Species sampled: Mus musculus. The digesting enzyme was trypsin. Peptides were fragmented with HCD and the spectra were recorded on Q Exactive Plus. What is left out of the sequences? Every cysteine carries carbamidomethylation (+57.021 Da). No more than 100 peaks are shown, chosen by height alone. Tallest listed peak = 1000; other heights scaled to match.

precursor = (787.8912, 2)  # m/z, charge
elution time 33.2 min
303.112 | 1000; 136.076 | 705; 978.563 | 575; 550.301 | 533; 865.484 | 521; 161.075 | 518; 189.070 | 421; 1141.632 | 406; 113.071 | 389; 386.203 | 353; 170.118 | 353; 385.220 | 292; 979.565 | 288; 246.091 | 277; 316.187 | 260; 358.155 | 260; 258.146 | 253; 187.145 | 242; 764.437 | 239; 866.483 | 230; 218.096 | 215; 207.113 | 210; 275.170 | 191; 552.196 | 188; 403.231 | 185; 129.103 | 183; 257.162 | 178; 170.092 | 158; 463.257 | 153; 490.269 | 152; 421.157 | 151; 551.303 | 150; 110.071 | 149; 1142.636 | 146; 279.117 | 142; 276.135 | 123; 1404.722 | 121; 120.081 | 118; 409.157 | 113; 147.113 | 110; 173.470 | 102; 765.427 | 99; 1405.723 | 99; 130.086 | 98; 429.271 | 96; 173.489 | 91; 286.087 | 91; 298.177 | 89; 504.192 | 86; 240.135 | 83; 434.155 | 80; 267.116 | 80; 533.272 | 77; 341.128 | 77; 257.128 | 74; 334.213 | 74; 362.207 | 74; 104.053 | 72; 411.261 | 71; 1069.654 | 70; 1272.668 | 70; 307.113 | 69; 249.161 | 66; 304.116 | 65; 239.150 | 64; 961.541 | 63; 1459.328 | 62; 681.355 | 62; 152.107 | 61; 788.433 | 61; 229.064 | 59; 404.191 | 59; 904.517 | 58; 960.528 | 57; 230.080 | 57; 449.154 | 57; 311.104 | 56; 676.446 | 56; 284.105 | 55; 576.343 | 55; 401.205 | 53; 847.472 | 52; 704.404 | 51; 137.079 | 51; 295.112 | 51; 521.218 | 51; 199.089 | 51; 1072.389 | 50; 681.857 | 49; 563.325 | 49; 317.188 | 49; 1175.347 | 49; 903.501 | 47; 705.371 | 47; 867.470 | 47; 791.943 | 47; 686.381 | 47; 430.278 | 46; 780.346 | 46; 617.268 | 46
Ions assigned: 303.112 = b3, 136.076 = imm. Y, 978.563 = y7, 550.301 = y4, 865.484 = y6, 161.075 = a2, 189.070 = b2, 1141.632 = y8, 386.203 = y3-NH3, 385.220 = y3-H2O, 979.565 = y7 M+1, 246.091 = int. MN, 316.187 = int. TK[hydroxyisobutyryl], 258.146 = y2-NH3, 764.437 = y5, 866.483 = y6 M+1, 218.096 = int. MN-CO, 275.170 = y2, 403.231 = y3, 129.103 = y1-H2O, 257.162 = y2-H2O, 463.257 = int. TK[hydroxyisobutyryl]F, 490.269 = int. K[hydroxyisobutyryl]FQ, 551.303 = y4 M+1, 1142.636 = y8 M+1, 276.135 = int. FQ, 120.081 = imm. F, 409.157 = int. NMY, 147.113 = y1, 130.086 = y1-NH3, 429.271 = int. LTK[hydroxyisobutyryl], 286.087 = b3-NH3, 298.177 = int. TK[hydroxyisobutyryl]-H2O, 434.155 = b4, 267.116 = int. MY-CO, 533.272 = y4-NH3, 257.128 = int. QQ, 334.213 = int. K[hydroxyisobutyryl]F-CO, 362.207 = int. K[hydroxyisobutyryl]F, 104.053 = imm. M, 411.261 = int. LTK[hydroxyisobutyryl]-H2O, 1272.668 = y9, 304.116 = b3 M+1, 961.541 = y7-NH3, 404.191 = int. FQQ, 576.343 = int. LTK[hydroxyisobutyryl]F, 847.472 = y6-H2O, 137.079 = imm. Y M+1, 295.112 = int. MY, 317.188 = int. TK[hydroxyisobutyryl] M+1, 430.278 = int. LTK[hydroxyisobutyryl] M+1
Proposed sequence: GMNMYLTK[hydroxyisobutyryl]FQQK
Confidence: 0.90
Modifications: hydroxyisobutyrylation on K8; Chemical formula: C70H111N17O20S2; Theoretical neutral mass: 1573.7633 Da; Precursor error: +2.9 ppm; Matched intensity: 69%; From protein: Puromycin-sensitive aminopeptidase (Npepps, Q11011); Location: 461-472; Protein's organism: Mus musculus